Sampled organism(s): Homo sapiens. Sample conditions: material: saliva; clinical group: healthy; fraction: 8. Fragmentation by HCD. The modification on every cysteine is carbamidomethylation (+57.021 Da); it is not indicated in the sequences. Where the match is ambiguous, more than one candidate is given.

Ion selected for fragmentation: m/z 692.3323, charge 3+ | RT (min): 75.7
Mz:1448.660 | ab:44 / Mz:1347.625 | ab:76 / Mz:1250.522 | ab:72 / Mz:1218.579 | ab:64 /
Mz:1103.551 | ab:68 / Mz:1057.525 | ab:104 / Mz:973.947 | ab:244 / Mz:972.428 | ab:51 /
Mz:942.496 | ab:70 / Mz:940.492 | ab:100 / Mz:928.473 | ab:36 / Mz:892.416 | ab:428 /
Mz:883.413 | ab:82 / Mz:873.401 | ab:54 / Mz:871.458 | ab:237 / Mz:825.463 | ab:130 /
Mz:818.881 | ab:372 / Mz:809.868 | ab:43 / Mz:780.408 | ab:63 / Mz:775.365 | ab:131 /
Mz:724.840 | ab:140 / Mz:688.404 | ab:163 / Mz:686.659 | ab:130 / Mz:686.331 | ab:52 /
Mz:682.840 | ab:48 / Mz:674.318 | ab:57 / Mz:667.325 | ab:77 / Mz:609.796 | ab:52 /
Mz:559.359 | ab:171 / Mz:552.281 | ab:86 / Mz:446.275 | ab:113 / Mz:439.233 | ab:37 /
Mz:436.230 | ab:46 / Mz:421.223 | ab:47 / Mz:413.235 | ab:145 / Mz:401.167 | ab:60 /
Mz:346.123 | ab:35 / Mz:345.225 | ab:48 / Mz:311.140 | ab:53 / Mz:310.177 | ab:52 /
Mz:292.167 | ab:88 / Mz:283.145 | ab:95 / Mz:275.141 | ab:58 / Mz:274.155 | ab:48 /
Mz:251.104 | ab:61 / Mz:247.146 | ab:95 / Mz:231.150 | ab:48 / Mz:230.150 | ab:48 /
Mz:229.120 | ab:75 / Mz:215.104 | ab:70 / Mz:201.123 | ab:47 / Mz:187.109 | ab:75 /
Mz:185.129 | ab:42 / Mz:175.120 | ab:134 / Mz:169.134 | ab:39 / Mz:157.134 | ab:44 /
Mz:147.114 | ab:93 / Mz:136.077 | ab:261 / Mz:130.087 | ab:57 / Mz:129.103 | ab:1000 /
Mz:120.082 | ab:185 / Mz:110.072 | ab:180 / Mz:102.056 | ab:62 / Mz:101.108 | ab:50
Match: KYFSTTEDYDHEITGLR [high]
Mass error: +5.2 ppm | Share of listed intensity explained: 62% | Bonds covered: 15 of 16 | Measured neutral mass: 2073.975 Da
Peak assignments:
y15²⁺ 892.416
y14²⁺ 818.881
immonium Y 136.077
y16²⁺ 973.947
immonium F 120.082
immonium H 110.072
y5 559.359
y6 688.404
y7²⁺ 413.235
y12²⁺ 724.840
y1 175.120
y13²⁺ 775.365
parent-NH3³⁺ 686.659
y7 825.463
y4 446.275
y8 940.492
internal-YF-CO 283.145
b2 292.167
y9²⁺ 552.281
y15-H2O²⁺ 883.413
y11 1347.625
b10 1250.522
y9 1103.551
y10 1218.579
immonium E 102.056
b2-NH3 275.141
y11²⁺ 674.318
internal-YF 311.140
y10²⁺ 609.796
parent-H2O³⁺ 686.331
b8 972.428
a1 101.108
b2-H2O 274.155
y3 345.225
b3-H2O 421.223
y12 1448.660
y14-H2O²⁺ 809.868
b3 439.233
internal-TED 346.123